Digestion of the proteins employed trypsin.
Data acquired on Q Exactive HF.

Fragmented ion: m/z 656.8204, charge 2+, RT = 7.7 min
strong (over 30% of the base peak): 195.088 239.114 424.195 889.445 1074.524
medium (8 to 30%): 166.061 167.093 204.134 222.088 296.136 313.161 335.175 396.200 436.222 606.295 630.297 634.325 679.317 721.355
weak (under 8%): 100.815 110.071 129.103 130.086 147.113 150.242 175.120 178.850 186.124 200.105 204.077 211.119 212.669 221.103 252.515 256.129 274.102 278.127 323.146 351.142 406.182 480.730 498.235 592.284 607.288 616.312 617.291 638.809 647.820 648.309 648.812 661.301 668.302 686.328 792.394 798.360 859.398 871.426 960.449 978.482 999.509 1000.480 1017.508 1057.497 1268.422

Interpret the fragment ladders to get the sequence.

Precursor at m/z 656.8204 and 2+, hence neutral mass 1311.626 Da.

y series, read from the C-terminus, starting from water plus a proton (19.018):
y1 147.113: +128.095 = K
y2 204.134: +57.021 = G
y3 335.175: +131.041 = M
y4 436.222: +101.047 = T
y6 634.325: +198.103 = maybe P + T; order not shown
y7 721.355: +87.030 = S
y8 792.394: +71.039 = A
y9 889.445: +97.051 = P
y10 1017.508: +128.063 = Q
y11 1074.524: +57.016 = G
Last y -> MH+ (whole peptide): 238.11 = maybe H + T; order not shown

With a proton (1.007) as the starting point, the b ladder from the N-terminus reads:
b2 239.114: +238.107 = maybe H + T; order not shown
b3 296.136: +57.022 = G
b4 424.195: +128.059 = Q
b6 592.284: +168.089 = maybe A + P; order not shown
b7 679.317: +87.033 = S

So far the sequence reads {238.107}GQPAS{198.103}TMGK, with masses in place of the unread parts.

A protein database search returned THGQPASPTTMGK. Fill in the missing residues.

Gap 238.107 -> TH (238.107)
Gap 198.103 -> PT (198.100)
Its calculated mass is 1311.624 Da, and the precursor gives 1311.626.

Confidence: secure, 99%
Peaks accounted for: 110.071 (immonium H); 129.103 (y1-H2O); 130.086 (y1-NH3); 147.113 (y1); 167.093 (internal-HG-CO); 186.124 (y2-H2O); 195.088 (internal-HG); 204.134 (y2); 211.119 (a2); 221.103 (b2-H2O); 239.114 (b2); 256.129 (internal-PAS); 278.127 (b3-H2O); 296.136 (b3); 323.146 (internal-HGQ); 335.175 (y3); 396.200 (a4); 406.182 (b4-H2O); 424.195 (b4); 436.222 (y4); 480.730 (b10-H2O++); 592.284 (b6); 606.295 (y12++); 616.312 (y6-H2O); 617.291 (y6-NH3); 634.325 (y6); 647.820 (precursor-H2O++); 648.309 (precursor-NH3++); 648.812 (precursor-NH3++ iso1); 661.301 (b7-H2O); 679.317 (b7); 721.355 (y7); 792.394 (y8); 889.445 (y9); 960.449 (b10-H2O); 1000.480 (y10-NH3); 1017.508 (y10); 1057.497 (y11-NH3); 1074.524 (y11)